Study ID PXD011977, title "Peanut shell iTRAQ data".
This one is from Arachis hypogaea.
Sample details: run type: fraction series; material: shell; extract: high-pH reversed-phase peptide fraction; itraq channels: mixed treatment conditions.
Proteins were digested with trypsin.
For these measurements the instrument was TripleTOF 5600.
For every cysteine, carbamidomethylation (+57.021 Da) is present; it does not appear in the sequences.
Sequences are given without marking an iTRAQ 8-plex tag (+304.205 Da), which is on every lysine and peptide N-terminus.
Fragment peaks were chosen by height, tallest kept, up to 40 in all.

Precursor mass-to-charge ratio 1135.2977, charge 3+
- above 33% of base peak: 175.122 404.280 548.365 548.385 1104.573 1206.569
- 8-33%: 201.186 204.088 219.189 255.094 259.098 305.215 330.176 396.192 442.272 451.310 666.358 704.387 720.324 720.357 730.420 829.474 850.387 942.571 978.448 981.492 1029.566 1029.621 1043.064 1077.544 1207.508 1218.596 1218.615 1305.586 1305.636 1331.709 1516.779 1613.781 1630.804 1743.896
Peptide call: HFDALTDNIGQNIVLELISTEIDPK, good, 90%
Mods: only the fixed ones
Elemental formula: C138[13C]14H247N37[15N]2O48
Theoretical neutral mass: 3402.8496 Da
Intensity explained: 38%
Bonds covered: 10 of 24
Neutral mass: 3402.871 Da
Residues whose order the peaks leave open: F2-D7, G10-Q11, V14-E16, L17-D23
Marked peaks:
intact tag	305.215
b1	442.272
y1	451.310
y2	548.365
b9^2	666.358
b16^2	1043.064
b7	1104.573
b8	1218.615
b9	1331.709
b11	1516.779
b12-NH3	1613.781
b12	1630.804
b13	1743.896